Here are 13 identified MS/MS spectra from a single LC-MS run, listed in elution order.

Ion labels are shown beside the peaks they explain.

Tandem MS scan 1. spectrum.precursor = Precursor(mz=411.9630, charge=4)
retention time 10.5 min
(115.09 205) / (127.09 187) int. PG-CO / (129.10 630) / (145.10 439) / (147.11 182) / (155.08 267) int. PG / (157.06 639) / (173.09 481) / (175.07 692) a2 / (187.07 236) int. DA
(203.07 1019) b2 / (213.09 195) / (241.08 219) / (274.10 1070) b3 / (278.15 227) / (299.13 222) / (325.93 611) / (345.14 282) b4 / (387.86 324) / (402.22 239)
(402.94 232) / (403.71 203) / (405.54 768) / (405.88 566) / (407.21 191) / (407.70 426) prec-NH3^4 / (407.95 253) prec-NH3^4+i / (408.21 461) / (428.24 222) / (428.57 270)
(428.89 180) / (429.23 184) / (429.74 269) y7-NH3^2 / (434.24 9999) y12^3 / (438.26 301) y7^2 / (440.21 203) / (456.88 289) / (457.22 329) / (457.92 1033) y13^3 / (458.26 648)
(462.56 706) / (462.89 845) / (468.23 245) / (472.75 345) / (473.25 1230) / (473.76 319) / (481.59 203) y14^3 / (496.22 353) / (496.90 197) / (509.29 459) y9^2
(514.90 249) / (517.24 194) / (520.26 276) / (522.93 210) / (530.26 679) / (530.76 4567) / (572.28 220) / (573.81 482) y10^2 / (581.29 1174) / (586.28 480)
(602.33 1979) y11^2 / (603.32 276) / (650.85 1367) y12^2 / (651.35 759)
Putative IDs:
#1 SDAAPGEAAPHGRRPR: probable
Mods: none | Elemental formula: C67H109N27O22 | Precursor neutral mass: 1643.823 Da

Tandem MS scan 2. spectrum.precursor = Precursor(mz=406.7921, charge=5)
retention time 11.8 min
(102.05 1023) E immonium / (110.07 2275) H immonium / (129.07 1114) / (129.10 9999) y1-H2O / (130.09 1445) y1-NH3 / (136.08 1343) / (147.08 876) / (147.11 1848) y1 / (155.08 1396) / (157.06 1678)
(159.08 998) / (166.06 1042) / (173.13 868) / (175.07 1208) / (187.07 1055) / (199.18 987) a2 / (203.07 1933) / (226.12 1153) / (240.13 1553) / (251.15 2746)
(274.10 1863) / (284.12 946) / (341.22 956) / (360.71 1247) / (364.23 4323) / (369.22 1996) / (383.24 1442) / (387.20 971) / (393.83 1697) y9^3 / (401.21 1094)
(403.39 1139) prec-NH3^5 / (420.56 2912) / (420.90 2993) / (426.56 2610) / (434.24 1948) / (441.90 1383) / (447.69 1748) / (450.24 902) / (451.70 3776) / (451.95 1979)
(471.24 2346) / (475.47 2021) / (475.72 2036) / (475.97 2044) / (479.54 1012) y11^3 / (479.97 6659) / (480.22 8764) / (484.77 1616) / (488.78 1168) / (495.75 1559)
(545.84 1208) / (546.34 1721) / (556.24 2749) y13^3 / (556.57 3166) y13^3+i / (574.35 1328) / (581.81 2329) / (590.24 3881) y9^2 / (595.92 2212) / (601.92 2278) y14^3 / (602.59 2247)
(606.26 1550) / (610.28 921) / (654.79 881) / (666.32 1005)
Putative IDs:
#1 IIHTEEKPDKC[Carbamidomethyl]EEC[Carbamidomethyl]NK: probable
Mods: carbamidomethylation on C11 and carbamidomethylation on C14 | Elemental formula: C83H136N24O31S2 | Precursor neutral mass: 2028.924 Da

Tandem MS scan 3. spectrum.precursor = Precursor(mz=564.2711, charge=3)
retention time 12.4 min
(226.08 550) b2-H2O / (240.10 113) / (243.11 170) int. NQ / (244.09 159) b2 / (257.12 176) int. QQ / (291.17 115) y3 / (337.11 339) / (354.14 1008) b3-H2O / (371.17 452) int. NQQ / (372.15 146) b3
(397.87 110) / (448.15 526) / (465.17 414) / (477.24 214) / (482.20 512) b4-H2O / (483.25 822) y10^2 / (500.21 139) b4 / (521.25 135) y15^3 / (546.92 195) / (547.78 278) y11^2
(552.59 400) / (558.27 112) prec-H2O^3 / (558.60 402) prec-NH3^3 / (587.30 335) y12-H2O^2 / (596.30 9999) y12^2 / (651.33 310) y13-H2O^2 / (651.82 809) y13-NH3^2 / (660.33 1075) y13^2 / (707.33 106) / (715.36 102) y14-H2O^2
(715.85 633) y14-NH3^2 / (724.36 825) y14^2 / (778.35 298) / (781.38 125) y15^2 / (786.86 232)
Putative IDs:
#1 ENQQPEGRSSSSLSGK: probable
Mods: none | Elemental formula: C66H111N23O29 | Precursor neutral mass: 1689.791 Da

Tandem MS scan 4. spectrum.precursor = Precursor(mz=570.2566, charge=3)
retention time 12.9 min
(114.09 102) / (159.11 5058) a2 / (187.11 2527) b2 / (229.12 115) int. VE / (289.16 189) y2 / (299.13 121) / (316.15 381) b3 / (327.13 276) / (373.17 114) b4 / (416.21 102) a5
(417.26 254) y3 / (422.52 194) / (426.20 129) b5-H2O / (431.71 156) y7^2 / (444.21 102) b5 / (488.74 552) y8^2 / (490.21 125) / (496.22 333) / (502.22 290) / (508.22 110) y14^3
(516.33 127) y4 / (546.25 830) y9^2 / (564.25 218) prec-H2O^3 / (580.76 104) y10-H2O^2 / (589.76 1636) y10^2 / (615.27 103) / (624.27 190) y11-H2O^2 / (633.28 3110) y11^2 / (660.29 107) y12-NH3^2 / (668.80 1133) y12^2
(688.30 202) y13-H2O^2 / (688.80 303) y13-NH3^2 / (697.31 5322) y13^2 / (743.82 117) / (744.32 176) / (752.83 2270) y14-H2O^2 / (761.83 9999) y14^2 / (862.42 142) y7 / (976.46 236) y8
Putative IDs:
#1 SVEGASSDNGC[Carbamidomethyl]EVKNR: secure
Mods: carbamidomethylation on C11 | Elemental formula: C65H109N23O29S | Precursor neutral mass: 1707.748 Da

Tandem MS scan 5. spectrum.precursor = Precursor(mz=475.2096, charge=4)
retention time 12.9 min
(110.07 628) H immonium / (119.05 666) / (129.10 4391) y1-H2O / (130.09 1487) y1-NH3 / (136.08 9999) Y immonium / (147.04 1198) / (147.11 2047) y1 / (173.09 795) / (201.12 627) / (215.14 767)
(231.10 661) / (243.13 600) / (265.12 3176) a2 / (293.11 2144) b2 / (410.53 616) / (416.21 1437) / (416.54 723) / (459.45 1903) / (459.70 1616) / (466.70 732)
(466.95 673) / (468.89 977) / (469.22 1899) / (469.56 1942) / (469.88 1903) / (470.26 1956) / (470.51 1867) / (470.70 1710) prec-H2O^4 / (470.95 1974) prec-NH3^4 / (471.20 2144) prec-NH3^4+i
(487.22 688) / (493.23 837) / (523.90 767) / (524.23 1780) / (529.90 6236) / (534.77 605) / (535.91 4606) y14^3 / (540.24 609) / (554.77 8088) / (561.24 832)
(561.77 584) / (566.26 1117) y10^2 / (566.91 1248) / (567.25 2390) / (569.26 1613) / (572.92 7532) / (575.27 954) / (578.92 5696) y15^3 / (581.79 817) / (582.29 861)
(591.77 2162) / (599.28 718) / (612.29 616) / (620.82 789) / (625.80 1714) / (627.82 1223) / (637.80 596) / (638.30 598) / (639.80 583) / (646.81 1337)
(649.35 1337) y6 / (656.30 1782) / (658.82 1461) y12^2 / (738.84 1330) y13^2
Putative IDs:
#1 YEEC[Carbamidomethyl]GKAC[Carbamidomethyl]NHSSNLTK: probable
Mods: carbamidomethylation on C4 and carbamidomethylation on C8 | Elemental formula: C76H120N24O29S2 | Precursor neutral mass: 1896.809 Da

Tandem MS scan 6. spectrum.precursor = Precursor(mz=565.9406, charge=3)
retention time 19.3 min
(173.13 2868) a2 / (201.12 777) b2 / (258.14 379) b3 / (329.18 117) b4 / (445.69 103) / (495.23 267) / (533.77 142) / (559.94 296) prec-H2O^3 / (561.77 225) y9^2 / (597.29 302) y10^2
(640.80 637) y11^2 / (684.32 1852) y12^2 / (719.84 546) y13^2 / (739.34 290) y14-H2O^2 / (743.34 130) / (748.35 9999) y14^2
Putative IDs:
#1 SIGASSASESQRISC[Carbamidomethyl]R: probable
Mods: carbamidomethylation on C15 | Elemental formula: C65H114N24O27S | Precursor neutral mass: 1694.800 Da

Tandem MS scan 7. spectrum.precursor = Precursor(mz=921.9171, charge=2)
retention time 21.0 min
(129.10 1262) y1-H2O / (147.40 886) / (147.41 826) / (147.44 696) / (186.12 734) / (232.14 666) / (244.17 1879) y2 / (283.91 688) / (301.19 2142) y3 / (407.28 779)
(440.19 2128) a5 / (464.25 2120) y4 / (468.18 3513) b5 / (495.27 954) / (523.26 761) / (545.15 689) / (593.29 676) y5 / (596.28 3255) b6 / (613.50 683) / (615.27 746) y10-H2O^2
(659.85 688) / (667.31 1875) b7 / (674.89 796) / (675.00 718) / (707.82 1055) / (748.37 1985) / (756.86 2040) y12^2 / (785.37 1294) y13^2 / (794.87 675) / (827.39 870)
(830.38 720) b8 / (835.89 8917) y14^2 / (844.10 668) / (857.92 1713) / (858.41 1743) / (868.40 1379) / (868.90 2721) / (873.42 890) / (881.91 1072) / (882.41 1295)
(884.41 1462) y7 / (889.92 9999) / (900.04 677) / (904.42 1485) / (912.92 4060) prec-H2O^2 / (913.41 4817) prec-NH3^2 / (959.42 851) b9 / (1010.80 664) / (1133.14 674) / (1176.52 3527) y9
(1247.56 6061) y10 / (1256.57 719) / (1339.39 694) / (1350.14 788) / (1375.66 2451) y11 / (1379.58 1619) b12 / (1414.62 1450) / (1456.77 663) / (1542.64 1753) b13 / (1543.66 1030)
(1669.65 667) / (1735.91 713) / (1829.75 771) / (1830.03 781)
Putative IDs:
#1 GDTGHKAYEYQEYGPK: secure
Mods: none | Elemental formula: C82H115N21O28 | Precursor neutral mass: 1841.820 Da

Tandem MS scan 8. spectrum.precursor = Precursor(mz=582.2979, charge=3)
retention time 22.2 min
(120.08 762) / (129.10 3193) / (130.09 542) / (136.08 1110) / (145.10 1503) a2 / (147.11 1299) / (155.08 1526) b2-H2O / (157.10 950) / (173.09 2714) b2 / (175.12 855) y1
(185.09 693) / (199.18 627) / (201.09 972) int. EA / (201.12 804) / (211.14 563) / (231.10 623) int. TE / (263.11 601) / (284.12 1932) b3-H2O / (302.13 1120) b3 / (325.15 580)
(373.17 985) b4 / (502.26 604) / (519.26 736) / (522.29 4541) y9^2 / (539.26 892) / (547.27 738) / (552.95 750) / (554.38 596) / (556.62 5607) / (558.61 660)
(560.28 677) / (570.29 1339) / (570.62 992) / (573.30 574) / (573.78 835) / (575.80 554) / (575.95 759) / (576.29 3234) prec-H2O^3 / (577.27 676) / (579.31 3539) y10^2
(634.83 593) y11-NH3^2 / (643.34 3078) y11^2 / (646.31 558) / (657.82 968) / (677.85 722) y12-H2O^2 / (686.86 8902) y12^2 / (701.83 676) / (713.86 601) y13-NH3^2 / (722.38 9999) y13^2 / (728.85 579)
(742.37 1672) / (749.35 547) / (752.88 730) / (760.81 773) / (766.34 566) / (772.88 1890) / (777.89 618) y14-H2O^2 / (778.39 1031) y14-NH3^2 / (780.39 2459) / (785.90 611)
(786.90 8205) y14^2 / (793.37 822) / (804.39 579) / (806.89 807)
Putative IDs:
#1 ATEASQNPC[Carbamidomethyl]VRATALR: probable
Mods: carbamidomethylation on C9 | Elemental formula: C70H121N25O25S | Precursor neutral mass: 1743.872 Da

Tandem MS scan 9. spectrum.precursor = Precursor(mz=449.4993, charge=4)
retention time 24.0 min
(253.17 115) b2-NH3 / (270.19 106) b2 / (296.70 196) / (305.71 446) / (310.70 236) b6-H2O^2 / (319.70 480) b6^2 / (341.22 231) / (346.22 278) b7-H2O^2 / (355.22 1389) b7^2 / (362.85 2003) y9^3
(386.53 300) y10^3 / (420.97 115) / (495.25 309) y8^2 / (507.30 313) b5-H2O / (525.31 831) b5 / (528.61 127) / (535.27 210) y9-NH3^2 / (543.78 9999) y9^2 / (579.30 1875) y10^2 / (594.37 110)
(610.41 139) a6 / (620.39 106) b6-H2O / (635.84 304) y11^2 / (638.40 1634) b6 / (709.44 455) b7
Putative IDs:
#1 LRPGTLAPVREGVNC[Carbamidomethyl]R: probable
Mods: carbamidomethylation on C15 | Elemental formula: C75H131N27O22S | Precursor neutral mass: 1793.968 Da

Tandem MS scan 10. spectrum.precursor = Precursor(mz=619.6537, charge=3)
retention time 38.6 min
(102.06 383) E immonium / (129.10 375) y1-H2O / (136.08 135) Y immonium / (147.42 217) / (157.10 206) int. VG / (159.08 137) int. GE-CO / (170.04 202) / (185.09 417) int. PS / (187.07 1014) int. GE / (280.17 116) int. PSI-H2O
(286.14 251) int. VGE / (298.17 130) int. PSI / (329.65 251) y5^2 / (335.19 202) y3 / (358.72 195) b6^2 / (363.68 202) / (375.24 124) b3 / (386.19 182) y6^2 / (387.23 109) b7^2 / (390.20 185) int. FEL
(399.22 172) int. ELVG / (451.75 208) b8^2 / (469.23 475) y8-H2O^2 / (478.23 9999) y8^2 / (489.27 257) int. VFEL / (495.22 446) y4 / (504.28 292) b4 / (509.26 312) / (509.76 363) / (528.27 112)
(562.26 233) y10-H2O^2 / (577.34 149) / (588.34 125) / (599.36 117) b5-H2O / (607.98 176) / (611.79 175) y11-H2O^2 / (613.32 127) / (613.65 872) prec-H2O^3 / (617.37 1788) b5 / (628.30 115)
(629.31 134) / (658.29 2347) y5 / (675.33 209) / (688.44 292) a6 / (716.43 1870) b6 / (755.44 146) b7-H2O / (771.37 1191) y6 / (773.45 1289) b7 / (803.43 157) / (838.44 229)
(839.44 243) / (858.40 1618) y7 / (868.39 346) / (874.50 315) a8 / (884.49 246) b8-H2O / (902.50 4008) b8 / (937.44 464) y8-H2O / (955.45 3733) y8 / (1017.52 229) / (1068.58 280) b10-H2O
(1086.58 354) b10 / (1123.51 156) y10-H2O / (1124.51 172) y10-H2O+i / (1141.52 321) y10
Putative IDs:
#1 KVFELVGEPSIYC[Carbamidomethyl]TSK: secure
Mods: carbamidomethylation on C13 | Elemental formula: C84H133N19O26S | Precursor neutral mass: 1855.939 Da

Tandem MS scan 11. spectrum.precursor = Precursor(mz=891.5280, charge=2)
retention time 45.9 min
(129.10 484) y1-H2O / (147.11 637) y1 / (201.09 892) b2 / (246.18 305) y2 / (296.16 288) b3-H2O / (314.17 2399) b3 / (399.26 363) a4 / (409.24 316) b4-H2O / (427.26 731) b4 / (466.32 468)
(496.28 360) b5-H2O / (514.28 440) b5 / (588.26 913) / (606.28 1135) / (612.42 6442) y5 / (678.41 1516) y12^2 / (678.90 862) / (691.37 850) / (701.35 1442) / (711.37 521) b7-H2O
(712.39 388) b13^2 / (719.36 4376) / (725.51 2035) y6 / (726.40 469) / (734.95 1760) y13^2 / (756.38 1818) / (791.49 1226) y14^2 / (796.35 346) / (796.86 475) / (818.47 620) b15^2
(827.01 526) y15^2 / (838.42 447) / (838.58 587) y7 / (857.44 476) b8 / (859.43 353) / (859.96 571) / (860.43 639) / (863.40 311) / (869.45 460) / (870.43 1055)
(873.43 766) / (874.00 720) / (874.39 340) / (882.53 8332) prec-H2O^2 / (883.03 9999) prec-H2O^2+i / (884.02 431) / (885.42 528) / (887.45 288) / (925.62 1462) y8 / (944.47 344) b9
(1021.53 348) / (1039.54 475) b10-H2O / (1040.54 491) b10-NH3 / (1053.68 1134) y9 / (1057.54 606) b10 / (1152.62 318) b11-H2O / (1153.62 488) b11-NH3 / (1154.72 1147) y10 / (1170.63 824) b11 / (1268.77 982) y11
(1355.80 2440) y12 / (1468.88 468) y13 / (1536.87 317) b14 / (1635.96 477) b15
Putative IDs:
#1 EALLSNTQSLLPRIVK: secure
Mods: none | Elemental formula: C79H140N22O24 | Precursor neutral mass: 1781.041 Da

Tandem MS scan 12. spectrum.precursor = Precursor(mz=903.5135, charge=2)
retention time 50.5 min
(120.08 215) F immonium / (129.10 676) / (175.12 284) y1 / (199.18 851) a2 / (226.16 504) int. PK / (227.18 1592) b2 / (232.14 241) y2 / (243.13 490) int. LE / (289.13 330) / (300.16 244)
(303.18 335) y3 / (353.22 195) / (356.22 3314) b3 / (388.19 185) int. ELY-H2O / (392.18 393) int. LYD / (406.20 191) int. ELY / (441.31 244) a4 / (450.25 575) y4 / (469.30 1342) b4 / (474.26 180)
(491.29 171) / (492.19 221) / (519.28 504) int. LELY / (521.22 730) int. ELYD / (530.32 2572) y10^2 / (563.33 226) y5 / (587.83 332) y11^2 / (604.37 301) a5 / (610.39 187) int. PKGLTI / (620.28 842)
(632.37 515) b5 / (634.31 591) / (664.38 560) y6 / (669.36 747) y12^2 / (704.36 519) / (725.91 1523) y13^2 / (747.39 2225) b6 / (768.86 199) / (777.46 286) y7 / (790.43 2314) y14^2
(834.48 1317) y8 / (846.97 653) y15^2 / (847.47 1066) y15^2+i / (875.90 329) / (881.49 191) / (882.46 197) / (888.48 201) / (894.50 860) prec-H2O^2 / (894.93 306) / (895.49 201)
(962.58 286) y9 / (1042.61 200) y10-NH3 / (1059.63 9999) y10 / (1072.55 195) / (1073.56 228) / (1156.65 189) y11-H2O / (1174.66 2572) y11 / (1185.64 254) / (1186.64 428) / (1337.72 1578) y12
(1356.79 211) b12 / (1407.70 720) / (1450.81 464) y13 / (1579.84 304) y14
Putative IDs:
#1 ILELYDPKGLTIFAGR: secure
Mods: none | Elemental formula: C85H136N20O23 | Precursor neutral mass: 1805.012 Da

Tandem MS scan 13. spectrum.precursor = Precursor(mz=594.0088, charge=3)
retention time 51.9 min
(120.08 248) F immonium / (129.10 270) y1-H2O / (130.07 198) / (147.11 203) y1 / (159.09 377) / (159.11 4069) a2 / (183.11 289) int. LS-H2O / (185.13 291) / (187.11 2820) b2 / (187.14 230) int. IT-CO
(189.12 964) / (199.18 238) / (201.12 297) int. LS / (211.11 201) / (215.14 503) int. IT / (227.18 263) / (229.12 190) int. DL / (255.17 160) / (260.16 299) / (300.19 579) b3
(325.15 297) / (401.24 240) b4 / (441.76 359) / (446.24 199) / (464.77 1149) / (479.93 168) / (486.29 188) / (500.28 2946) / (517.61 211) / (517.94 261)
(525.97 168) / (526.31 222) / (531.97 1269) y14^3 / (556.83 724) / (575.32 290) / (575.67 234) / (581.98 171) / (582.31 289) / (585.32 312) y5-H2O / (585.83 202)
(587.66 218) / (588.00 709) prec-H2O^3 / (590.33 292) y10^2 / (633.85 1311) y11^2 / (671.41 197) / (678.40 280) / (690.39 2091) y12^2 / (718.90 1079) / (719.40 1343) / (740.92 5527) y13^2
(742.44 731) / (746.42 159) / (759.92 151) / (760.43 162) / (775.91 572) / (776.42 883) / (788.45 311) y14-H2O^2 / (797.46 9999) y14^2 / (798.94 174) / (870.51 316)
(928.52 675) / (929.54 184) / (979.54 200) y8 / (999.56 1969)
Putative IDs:
#1 SVITLSSIFTKDLVEK: probable
Mods: none | Elemental formula: C81H138N18O26 | Precursor neutral mass: 1779.005 Da

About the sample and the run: Experimental condition: run type: standard. Tandem mass spectra were obtained by HCD. Material: synthetic peptides.